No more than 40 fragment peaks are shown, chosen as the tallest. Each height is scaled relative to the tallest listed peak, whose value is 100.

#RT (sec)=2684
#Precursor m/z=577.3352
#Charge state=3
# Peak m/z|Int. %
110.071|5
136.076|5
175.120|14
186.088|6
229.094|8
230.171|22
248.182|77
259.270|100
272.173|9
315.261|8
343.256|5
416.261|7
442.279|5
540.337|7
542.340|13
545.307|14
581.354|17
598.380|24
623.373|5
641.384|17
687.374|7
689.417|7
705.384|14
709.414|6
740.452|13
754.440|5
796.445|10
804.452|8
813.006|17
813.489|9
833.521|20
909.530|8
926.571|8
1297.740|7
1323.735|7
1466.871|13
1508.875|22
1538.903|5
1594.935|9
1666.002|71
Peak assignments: y1 175.120 | cleaved tag 230.171 | a1 315.261 | b1 343.256 | b3-CH4SO 540.337 | y5-NH3 581.354 | y5 598.380 | b4-CH4SO 641.384 | b4-H2O 687.374 | b4 705.384 | y6-NH3 709.414 | b5-CH4SO 740.452 | y7-NH3 796.445 | b5 804.452 | y8-NH3 909.530
Peptide candidates:
  (+229.16)-LM(+15.99)NTVLSQPGIRR (probable, 90%)
Monoisotopic mass: 1728.9872 Da
Backbone bonds with an ion: 5 of 12
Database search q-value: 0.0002
Species: Bacillus subtilis
Neutral mass: 1728.984 Da
Residues the ladder does not order: M2-T4, L6-Q8, P9-R12

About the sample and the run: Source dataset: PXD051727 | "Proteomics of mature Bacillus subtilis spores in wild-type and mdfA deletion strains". The sample material stems from Bacillus subtilis PY79. The sample: strain: PY79; material: mature spores; extract: high pH reversed-phase peptide fraction; fraction: 8. Enzyme: trypsin. Measurements were performed with Orbitrap Fusion as the instrument.